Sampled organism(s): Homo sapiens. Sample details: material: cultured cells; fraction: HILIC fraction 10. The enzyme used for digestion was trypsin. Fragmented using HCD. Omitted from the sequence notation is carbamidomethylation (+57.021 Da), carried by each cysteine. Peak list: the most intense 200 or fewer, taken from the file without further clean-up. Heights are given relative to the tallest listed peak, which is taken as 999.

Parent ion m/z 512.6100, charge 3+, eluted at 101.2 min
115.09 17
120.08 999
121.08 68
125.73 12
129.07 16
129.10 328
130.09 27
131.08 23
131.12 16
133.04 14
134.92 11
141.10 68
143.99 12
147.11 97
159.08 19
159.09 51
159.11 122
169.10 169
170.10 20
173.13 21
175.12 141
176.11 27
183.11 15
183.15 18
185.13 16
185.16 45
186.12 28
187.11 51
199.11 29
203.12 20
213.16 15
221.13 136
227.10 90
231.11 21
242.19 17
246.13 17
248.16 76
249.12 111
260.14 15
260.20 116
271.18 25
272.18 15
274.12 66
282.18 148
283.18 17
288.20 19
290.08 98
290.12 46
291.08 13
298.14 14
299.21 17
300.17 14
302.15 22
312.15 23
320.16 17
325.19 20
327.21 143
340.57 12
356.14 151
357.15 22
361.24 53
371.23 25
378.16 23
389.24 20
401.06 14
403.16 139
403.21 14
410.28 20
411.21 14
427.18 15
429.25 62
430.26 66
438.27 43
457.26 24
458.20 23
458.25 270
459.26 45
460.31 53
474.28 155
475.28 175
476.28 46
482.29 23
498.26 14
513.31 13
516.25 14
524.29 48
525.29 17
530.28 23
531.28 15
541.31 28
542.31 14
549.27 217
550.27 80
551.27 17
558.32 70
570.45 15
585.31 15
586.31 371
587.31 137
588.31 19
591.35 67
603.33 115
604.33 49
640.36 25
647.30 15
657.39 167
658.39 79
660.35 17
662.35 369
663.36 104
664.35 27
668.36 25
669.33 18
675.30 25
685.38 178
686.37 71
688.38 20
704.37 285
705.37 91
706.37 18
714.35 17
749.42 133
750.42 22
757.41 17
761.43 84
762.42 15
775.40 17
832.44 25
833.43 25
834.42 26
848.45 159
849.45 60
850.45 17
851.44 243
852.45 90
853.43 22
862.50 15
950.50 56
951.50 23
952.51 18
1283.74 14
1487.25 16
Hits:
- RAVMQVFTEWLR [0.99]
Mods: none | Calculated monoisotopic mass: 1534.8079 Da | Precursor error: +0.2 ppm | Bonds covered: 9 of 11 | Source protein: Integrator complex assembly factor BRAT1 (BRAT1, Q6PJG6) | Protein positions: 610-621 | Protein's organism: Homo sapiens
Ions assigned:
ion	m/z
imm F	120.08
imm F+i	121.08
imm W	159.09
y1	175.12
int. VM-CO	203.12
int. FT-CO	221.13
int. VM	231.11
int. FT	249.12
y2-NH3	271.18
y2	288.20
a3	299.21
int. AVM	302.15
b3	327.21
int. FTE	378.16
a4	430.26
y3-NH3	457.26
b4	458.25
b4+i	459.26
y3	474.28
a5	558.32
y4-H2O	585.31
b5	586.31
b5+i	587.31
b5+2i	588.31
y4	603.33
y4+i	604.33
a6	657.39
a6+i	658.39
b6-NH3	668.36
b6	685.38
y5	704.37
y5+i	705.37
b7	832.44
y6-H2O	833.43
y6-H2O+i	834.42
y6	851.44
y6+i	852.45
y7	950.50
y7+i	951.50
y7+2i	952.51